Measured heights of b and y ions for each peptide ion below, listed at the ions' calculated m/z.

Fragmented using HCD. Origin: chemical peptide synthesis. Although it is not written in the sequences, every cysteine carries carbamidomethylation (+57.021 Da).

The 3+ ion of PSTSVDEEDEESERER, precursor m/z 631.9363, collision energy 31
175.12 8 y1
185.09 16 b2
286.14 4 b3
338.67 3 y5++
373.17 3 b4
403.19 3 y6++
460.26 3 y3
467.71 19 y7++
525.23 8 y8++
589.75 8 y9++
654.27 30 y10++
676.34 3 y5
711.78 35 y11++
761.32 27 y12++
795.82 2 b14++
804.83 34 y13++
845.35 2 b8
855.36 65 y14++
898.87 100 y15++
934.42 4 y7

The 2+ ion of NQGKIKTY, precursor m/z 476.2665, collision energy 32
182.08 79 y1
243.11 57 b2
283.13 50 y2
300.13 13 b3
355.22 14 y6++
385.73 20 b7++
411.22 56 y3
419.25 15 y7++
428.23 11 b4
524.31 36 y4
541.31 22 b5
652.40 15 y5
669.40 11 b6
709.42 100 y6
770.45 7 b7

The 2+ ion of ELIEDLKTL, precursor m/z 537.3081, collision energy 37
132.10 16 y1
233.15 27 y2
243.13 100 b2
356.22 5 b3
361.24 59 y3
474.33 22 y4
589.36 24 y5
718.40 46 y6
831.48 16 y7

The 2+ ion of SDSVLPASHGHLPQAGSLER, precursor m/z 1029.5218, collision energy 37
175.12 21 y1
203.07 20 b2
290.10 38 b3
304.16 5 y2
389.17 17 b4
502.25 5 b5
504.28 5 y4
561.30 6 y5
632.34 11 y6
651.34 6 y12++
694.86 7 y13++
760.39 5 y7
778.90 27 y15++
835.44 4 y16++
857.45 100 y8
970.53 27 y9
1088.51 8 b11
1107.59 17 y10
1164.61 35 y11
1301.67 14 y12
1388.70 8 y13
1459.74 9 y14
1556.79 47 y15

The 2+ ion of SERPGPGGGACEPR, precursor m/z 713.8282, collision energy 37
175.12 18 y1
217.08 7 b2
272.17 100 y2
373.18 28 b3
450.70 12 y9++
527.74 20 y11++
605.79 20 y12++
803.35 8 y8
866.41 6 b10
900.40 9 y9
957.42 11 y10
1026.44 8 b11
1054.47 47 y11
1155.48 42 b12
1252.54 5 b13